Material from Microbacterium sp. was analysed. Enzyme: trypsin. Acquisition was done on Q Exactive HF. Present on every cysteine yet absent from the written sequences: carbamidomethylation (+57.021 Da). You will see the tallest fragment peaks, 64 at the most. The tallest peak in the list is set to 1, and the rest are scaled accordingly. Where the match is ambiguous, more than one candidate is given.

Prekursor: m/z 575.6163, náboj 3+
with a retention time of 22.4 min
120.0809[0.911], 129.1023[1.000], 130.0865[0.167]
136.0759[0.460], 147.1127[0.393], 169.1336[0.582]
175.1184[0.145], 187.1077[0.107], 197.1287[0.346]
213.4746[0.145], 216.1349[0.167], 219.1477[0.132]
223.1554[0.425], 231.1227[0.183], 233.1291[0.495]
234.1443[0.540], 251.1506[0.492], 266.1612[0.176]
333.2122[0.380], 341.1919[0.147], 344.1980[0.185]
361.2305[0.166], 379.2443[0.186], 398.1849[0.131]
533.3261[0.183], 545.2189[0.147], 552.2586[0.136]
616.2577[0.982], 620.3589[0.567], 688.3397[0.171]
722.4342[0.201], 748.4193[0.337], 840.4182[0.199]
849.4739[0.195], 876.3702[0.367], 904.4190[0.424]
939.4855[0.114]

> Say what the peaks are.
y1-H2O	129.10
b5	616.26
y6	620.36
y2	234.14
a2	233.13
IH internal	251.15
Y immonium	136.08
IH-CO internal	223.16
y1	147.11
y3	333.21
b7	876.37
b2-CH4SO	197.13
y7	748.42
y8	849.47
y5	533.33
y2-H2O	216.13
y1-NH3	130.09
b4	545.22
b5-CH4SO	552.26
b3	398.18
VS internal	187.11

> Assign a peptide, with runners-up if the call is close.
M[+15.9949]IHM[+15.9949]APYTQSSIVSK (prob. 0.99)
Probable co-eluting peptide: KHIPVFVSETM[+15.9949]VGHK, 3+, precursor 575.64. Ions: b2 266.16, y3 341.19, b3 379.24, y6 688.34, b6 722.43, y8 904.42